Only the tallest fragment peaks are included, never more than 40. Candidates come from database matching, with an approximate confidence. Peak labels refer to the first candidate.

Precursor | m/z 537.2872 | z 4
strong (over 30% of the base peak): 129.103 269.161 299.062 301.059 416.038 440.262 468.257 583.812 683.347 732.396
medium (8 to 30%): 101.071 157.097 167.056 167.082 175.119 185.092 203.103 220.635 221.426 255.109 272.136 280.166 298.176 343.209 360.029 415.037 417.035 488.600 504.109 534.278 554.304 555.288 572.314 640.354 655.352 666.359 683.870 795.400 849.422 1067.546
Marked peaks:
ion	m/z
y1	175.119
y3	343.209
y4	440.262
y4(2+)	220.635
y5(2+)	269.161
y6	666.359
y7	795.400
y10	1067.546
y10(2+)	534.278
y11(2+)	583.812
y12(2+)	640.354
y13(2+)	683.870
y14(2+)	732.396
y14(3+)	488.600
b2	272.136
b4	468.257
b5	555.288
b6	683.347
b2-NH3	255.109
b8-H2O	849.422
a6	655.352
internal-VG-CO	129.103
internal-VG	157.097
internal-PS-H2O	167.082
internal-PS	185.092
internal-PSL-H2O	280.166
internal-PSL	298.176
immonium Q	101.071
Possible identities:
  DRPVSQPSLVGSKEEPPPAR (prob. 99%)
Modified residues: none
Molecular formula: C92H152N28O31
Precursor mass error: +0.9 ppm
Cleavages seen: 14 of 19
Observed mass: 2145.120 Da

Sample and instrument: The sample was prepared from Homo sapiens. Proteins were digested with trypsin. Dissociation method: HCD.